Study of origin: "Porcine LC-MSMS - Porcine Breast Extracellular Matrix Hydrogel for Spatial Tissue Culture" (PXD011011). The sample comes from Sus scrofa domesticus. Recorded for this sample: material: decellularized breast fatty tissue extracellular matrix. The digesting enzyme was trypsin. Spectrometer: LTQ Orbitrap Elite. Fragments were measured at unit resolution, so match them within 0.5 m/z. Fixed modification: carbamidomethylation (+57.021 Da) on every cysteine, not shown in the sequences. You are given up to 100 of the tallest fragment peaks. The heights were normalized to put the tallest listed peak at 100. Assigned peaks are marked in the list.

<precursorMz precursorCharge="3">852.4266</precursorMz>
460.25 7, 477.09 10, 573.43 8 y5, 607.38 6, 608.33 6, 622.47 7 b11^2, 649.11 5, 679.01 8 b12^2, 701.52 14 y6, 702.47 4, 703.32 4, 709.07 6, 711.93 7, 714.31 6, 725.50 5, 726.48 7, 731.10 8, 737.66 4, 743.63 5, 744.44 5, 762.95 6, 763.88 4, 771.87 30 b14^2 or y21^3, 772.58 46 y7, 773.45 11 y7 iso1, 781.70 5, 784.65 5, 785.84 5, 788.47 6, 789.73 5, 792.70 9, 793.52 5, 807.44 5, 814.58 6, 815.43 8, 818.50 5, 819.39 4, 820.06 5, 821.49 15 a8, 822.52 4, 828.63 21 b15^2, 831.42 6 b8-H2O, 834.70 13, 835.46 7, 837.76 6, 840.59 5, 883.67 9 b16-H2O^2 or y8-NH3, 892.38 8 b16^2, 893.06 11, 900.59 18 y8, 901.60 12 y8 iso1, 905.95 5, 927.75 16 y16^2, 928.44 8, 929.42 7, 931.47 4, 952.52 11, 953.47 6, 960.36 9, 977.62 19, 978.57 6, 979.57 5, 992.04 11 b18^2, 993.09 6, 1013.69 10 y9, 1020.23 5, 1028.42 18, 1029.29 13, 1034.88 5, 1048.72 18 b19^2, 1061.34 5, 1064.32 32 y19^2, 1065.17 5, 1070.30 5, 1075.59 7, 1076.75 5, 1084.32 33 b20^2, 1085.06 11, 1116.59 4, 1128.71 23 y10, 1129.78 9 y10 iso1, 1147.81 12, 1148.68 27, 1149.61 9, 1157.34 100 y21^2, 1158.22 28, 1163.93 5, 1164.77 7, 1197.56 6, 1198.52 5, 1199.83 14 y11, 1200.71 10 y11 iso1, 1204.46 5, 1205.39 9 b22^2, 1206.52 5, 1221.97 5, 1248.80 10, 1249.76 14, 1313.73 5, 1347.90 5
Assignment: LEGEASDFHEQIADLQAQIAELK
Conf.: 99%
Mods: none
Formula: C111H175N29O40
Monoisotopic mass: 2554.2551 Da
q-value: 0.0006
Order not fixed by the main ion series: L1-E2, G3-E4, A5-D7, F8-Q11, E21-L22